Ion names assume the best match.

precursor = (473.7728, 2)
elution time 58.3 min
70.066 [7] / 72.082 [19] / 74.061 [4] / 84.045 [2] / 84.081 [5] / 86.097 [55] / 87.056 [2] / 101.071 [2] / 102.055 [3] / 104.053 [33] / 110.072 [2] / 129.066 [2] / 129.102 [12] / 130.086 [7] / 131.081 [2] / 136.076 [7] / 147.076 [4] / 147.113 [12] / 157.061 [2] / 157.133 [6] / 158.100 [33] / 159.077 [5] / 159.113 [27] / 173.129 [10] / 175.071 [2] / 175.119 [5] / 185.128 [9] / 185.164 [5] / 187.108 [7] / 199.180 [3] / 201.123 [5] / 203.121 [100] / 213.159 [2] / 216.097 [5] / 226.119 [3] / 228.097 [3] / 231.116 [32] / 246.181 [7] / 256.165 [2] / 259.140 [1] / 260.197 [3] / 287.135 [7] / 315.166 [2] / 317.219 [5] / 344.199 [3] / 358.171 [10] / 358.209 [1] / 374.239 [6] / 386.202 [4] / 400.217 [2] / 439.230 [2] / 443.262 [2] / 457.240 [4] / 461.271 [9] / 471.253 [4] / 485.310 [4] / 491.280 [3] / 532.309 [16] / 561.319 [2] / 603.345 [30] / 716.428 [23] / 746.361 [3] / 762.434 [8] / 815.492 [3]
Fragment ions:
ion	m/z
y1 +K	147.113
y2 +V	246.181
y3 +A	317.219
y4 +G	374.239
y5 +S	461.271
y6 +A	532.309
y7 +A	603.345
y8 +I	716.428
y9 +V	815.492
b2 +MV	231.116
b3 +I	344.199
y1-H2O	129.102
y1-NH3	130.086
y5-H2O	443.262
a2	203.121
GA-CO internal	101.071
GA internal	129.066
AS-CO internal	131.081
IA-CO internal	157.133
AS internal	159.077
IA internal	185.128
VI-CO internal	185.164
VI internal	213.159
ASG internal	216.097
IAA internal	256.165
AASG internal	287.135
SGAV internal	315.166
V immonium	72.082
K-NH3 immonium	84.081
L/I immonium	86.097
M immonium	104.053
Peptide: MVIAASGAVK
Confidence: 0.99
Formula: C41H75N11O12S; Explained intensity: 70%; Bond coverage: 9 of 9; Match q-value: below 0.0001; Precursor neutral mass: 945.531 Da; Order not shown by the fragments: none

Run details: The sample under study is from Glycine max. Experimental condition: material: leaf; setting: growth chamber, vermiculite; time: 28 days after planting. The digest was prepared with trypsin. Instrument of acquisition: Q Exactive HF.